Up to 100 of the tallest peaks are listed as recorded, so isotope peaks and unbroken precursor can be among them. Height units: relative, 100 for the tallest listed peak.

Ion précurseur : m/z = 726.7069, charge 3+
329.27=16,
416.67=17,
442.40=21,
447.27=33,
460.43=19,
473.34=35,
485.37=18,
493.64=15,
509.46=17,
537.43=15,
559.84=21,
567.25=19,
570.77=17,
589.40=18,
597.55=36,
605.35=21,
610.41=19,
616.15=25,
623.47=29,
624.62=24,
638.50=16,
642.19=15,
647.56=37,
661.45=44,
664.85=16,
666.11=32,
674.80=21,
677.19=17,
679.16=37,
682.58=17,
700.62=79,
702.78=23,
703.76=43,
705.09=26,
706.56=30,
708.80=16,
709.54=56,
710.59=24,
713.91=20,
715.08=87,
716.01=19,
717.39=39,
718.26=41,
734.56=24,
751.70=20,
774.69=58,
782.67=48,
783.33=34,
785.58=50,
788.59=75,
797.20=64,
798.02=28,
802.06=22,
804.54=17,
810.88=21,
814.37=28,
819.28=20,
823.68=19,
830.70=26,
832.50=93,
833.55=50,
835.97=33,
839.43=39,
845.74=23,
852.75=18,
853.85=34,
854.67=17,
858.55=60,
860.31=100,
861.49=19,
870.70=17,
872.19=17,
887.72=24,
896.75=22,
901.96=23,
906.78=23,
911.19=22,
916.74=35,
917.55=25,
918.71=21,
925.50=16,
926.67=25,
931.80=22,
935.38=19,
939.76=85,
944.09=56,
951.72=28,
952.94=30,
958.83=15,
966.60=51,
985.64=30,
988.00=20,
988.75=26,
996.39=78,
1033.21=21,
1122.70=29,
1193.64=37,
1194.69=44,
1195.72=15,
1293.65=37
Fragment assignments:
y4: 460.43
y5 +Y: 623.47
y8 +YAQ: 985.64
y15^2+: 797.20
y16^2+ +L: 853.85
b4: 473.34
b11: 1122.70
b12 +A: 1193.64
b12^2+: 597.55
b13^2+ +Y: 679.16
b16^2+ +AQY: 860.31
b17^2+ +L: 916.74
y5-H2O: 605.35
Top hit: [Gln->pyro-Glu]-QTFLLGGGHDIAYAQYLATR [95%]
Formula: C100H148N26O29
Precursor mass error: +3.8 ppm
Matched intensity: 16%
Bond coverage: 8 of 19
Protein match: Formimidoylglutamase (hutG, A6QJH5)
Residues: 122-141
Organism: Staphylococcus aureus
Residues whose order the peaks leave open: Q1-L4, G6-I11, A14-Q15, A18-R20

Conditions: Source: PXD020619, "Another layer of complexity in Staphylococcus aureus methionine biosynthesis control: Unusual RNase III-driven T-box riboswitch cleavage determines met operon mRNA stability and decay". Species sampled: Staphylococcus aureus subsp. aureus str. Newman. Digestion of the proteins employed trypsin. Fragmentation was carried out by CID. Fragment m/z values are accurate only to about 0.5.